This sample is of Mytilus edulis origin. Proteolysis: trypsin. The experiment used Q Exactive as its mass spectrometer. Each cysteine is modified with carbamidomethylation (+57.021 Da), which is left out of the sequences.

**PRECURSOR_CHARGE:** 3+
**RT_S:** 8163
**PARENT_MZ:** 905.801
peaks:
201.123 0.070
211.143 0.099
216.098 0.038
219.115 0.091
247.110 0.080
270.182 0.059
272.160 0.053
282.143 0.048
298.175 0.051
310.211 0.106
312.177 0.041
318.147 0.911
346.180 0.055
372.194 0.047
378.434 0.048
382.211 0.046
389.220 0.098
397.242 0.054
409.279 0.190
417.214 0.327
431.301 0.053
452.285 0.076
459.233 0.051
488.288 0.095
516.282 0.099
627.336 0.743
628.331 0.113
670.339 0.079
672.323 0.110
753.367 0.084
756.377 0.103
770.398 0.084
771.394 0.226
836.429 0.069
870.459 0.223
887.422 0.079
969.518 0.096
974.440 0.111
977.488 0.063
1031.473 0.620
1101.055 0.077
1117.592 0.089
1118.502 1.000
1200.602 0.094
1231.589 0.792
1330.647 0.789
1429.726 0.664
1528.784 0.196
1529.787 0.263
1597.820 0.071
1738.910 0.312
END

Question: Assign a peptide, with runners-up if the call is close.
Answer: GLM[+15.9949]VVTGSESPIVVVLSGSMEPAFHR - 99%

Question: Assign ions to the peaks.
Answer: 201.123 (internal VT), 211.143 (internal PI), 219.115 (internal M[+15.9949]V-CO), 247.110 (internal M[+15.9949]V), 298.175 (internal SPI), 310.211 (internal PIV), 312.177 (y2), 318.147 (b3), 346.180 (internal M[+15.9949]VV), 389.220 (a4), 397.242 (internal SPIV), 409.279 (internal PIVV), 417.214 (b4), 452.285 (b5-CH4SO), 488.288 (a5), 516.282 (b5), 627.336 (y5), 756.377 (y6), 887.422 (y7), 974.440 (y8), 1031.473 (y9), 1118.502 (y10), 1231.589 (y11), 1330.647 (y12), 1429.726 (y13), 1528.784 (y14), 1529.787 (y14 M+1), 1738.910 (y16)

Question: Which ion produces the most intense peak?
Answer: That peak, m/z 1118.502, is y10: the last 10 residues (SGSMEPAFHR), charge 1+.

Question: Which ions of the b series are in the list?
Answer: b3, b4 and b5.

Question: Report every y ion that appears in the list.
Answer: y2, y5, y6, y7, y8, y9, y10, y11, y12, y13, y14 and y16.